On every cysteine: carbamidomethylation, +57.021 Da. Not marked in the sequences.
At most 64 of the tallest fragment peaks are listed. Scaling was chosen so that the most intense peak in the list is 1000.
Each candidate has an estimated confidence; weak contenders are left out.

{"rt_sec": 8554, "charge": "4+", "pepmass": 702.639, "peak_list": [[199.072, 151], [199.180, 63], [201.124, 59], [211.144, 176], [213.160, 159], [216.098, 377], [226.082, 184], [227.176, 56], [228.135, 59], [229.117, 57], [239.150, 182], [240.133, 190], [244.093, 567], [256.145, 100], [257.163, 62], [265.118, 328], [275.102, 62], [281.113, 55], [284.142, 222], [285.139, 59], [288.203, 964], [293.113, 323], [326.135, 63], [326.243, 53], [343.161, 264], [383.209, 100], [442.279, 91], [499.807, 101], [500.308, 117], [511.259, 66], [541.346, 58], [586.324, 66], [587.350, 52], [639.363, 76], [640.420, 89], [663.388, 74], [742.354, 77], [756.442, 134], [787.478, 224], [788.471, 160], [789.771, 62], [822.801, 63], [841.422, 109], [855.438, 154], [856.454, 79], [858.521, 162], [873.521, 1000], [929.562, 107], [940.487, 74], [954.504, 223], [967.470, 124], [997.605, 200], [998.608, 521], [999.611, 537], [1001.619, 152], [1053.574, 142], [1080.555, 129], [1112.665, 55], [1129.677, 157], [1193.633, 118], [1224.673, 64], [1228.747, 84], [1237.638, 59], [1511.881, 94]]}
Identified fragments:
y2 +IR	288.203
y5 +IFD	663.388
y7 +PI	873.521
y8 +K	1001.619
y9 +Q	1129.677
y10 +V	1228.747
y12 +PW	1511.881
y12²⁺	756.442
b2 +NE	244.093
b3 +V	343.161
y9-NH3	1112.665
y21-NH3²⁺	1224.673
b2-H2O	226.082
b3-NH3	326.135
a2	216.098
int PWV	383.209
int PIIFD	586.324
int PWVQK	639.363
Rank 1: NEVVGEGTHFLIPWVQKPIIFDIR [90%]
Modifications: none; Matched intensity: 41%; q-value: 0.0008; Protein match: Mitochondrial prohibitin complex protein 1 (phb-1, Q9BKU4); Protein positions: 50-73; Species: Caenorhabditis elegans; Measured neutral mass: 2806.527 Da; Order taken from the database: N1-E2, V4-I12, P13-W14, P18-I19, I20-D22, I23-R24

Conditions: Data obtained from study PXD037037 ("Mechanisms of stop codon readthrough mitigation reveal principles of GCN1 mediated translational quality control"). Species in the dataset: Caenorhabditis elegans and Homo sapiens. Digestion was done with trypsin. Instrument = Q Exactive HF; fragmentation = HCD.